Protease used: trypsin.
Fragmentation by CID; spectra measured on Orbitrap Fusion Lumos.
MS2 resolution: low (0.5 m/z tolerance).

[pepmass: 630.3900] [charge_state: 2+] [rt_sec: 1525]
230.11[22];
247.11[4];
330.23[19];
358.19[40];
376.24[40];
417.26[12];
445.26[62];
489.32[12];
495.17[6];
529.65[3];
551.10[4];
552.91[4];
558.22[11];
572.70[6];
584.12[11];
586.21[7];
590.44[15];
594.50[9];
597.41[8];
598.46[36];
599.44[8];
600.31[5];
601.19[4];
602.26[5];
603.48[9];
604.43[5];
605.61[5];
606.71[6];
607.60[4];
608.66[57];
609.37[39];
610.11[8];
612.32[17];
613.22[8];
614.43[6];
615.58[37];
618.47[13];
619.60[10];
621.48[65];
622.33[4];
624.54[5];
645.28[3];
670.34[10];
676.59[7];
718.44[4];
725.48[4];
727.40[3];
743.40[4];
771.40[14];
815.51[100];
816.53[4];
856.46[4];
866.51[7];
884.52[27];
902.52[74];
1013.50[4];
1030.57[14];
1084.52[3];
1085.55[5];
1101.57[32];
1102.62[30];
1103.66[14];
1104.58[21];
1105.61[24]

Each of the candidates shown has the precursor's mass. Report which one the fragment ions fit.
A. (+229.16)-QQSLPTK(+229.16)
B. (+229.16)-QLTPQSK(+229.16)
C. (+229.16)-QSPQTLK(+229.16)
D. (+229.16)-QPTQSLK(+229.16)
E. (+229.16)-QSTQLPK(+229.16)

Option C. Number of matched b and y ions: 4 for A, 5 for B, 11 for C, 6 for D and 7 for E.

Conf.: secure
Peak annotations: y5 815.51, y6 902.52, parent-H2O 2+ 621.48, b2 445.26, b1 358.19, y1 376.24, b6 884.52, a1 330.23, y3 590.44, b5 771.40, y2 489.32, a2 417.26, b4 670.34, b6-H2O 866.51, a6 856.46, a5 743.40, y5 isotope 816.53, y4 718.44